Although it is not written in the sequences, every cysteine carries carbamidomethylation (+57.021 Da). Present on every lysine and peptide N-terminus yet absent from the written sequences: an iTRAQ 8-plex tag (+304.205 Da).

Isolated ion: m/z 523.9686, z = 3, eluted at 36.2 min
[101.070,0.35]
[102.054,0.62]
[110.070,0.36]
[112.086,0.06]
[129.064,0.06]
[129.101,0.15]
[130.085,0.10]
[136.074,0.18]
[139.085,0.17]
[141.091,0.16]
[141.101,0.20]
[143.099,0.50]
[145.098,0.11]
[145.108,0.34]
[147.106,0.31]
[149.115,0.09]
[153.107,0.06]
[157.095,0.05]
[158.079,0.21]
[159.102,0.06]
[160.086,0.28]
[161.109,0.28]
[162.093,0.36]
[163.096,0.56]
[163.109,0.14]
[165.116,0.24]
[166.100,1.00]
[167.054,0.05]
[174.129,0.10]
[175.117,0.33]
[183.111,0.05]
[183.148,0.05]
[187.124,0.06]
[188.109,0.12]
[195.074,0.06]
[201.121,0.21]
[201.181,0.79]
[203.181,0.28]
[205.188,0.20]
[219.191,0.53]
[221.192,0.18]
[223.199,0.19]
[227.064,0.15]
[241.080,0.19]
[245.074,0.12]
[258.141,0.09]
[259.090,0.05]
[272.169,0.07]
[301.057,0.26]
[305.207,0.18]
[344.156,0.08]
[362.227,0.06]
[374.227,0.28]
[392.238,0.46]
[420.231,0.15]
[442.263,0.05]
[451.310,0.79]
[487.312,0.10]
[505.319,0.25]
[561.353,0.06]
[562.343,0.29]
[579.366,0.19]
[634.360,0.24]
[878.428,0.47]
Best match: SIEEDIQK
Assignment confidence: confident
Modified residues: only the fixed ones | Elemental formula: C54[13C]14H116N16[15N]2O23 | Calculated mass: 1568.8871 Da | Mass error: -2.0 ppm | Matched intensity: 27% | Cleavages seen: 6 of 7 | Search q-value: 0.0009 | Protein match: 26S proteasome regulatory subunit 7 (Rpt1, Q7KMQ0) | Protein positions: 47-54 | Protein's organism: Drosophila melanogaster | Neutral mass: 1568.884 Da | Order taken from the database: E4-D5
Annotation: 101.07 is immonium Q, 102.05 is immonium E, 305.21 is tag ion, 392.24 is b1, 451.31 is y1, 487.31 is b2-H2O, 505.32 is b2, 561.35 is y2-H2O, 562.34 is y2-NH3, 579.37 is y2, 634.36 is b3, 878.43 is b5

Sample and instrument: Taxonomy: Drosophila melanogaster. Digestion was done with trypsin. Tandem mass spectra were obtained on Q Exactive HF by means of HCD fragmentation.